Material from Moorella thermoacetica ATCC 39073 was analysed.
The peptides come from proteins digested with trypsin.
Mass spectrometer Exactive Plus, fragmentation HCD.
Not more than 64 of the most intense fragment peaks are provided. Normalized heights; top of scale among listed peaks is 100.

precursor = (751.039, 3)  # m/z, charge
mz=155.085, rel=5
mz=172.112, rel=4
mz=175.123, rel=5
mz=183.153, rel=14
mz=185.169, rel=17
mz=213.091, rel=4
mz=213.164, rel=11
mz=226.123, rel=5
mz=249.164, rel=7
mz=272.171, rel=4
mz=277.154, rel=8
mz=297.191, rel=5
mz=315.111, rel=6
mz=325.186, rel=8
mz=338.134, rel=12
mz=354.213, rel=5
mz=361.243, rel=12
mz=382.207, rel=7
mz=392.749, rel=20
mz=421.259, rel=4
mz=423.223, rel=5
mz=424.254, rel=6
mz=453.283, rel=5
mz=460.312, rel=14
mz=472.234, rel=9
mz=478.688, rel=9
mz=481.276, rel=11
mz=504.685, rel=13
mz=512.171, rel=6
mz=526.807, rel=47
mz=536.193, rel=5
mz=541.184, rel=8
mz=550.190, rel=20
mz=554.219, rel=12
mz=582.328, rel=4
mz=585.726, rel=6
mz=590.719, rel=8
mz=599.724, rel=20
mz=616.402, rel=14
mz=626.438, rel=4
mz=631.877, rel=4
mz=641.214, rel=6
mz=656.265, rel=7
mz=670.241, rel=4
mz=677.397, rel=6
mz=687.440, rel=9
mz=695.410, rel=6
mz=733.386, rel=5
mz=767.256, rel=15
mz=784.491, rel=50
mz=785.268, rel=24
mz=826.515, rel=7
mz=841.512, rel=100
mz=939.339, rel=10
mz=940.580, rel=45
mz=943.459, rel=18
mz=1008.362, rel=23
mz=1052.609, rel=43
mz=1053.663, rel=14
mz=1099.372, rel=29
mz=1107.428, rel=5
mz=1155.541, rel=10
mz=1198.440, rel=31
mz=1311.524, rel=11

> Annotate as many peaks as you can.
y3 +TLK at 361.243 | y4 +V at 460.312 | y6 +GV at 616.402 | y7 +A at 687.440 | y8 +P at 784.491 | y8++ at 392.749 | y9 +G at 841.512 | y9++ at 421.259 | y10 +V at 940.580 | y11 +L at 1053.663 | b5 at 512.171 | b6 +E at 641.214 | b8 +GS at 785.268 | b10 +PG at 939.339 | b11 +C[Carbamidomethyl] at 1099.372 | b11++ at 550.190 | b12 +V at 1198.440 | b12++ at 599.724 | b13 +L at 1311.524 | b13++ at 656.265 | b8-H2O at 767.256 | b11-H2O++ at 541.184 | b12-H2O++ at 590.719 | internal PGC[Carbamidomethyl] at 315.111 | internal VGPA at 325.186 | internal PAGVV at 424.254

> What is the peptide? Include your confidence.
DSGDHEGSPGC[Carbamidomethyl]VLVGPAGVVTLK
Match confidence: 0.99
Also possible: -

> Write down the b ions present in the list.
b5, b6, b8, b10, b11, b12 and b13.

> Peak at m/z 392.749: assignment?
The ion at m/z 392.749 is y8++, corresponding to the last 8 residues (PAGVVTLK), charge 2+.

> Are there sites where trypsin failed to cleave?
None were missed.